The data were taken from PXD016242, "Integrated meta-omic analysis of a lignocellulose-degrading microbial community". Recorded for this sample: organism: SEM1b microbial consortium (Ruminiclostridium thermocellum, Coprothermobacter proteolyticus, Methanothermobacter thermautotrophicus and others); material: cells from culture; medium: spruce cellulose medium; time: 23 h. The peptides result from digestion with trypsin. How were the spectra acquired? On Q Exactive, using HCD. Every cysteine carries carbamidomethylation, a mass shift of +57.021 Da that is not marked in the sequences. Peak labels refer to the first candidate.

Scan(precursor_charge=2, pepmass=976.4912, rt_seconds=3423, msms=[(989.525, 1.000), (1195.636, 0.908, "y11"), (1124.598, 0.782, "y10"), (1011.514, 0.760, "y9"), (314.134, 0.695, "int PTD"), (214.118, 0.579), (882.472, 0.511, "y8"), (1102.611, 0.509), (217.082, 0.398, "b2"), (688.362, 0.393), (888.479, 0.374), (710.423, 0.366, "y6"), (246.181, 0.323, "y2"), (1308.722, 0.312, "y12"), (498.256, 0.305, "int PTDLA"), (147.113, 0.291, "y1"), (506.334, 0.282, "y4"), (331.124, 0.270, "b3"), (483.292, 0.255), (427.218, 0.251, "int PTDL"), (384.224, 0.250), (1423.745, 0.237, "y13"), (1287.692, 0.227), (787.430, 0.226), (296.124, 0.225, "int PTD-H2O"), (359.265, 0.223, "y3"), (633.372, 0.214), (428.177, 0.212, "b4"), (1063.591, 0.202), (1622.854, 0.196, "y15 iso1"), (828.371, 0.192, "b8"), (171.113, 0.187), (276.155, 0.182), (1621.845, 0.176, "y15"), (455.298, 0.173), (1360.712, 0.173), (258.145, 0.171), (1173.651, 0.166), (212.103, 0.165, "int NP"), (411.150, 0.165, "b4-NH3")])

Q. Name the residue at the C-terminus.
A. K, that is, lysine.

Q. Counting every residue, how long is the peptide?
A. 18 amino acid residues.

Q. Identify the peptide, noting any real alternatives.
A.
* TDNPTDLAIEGDGFFIVK: high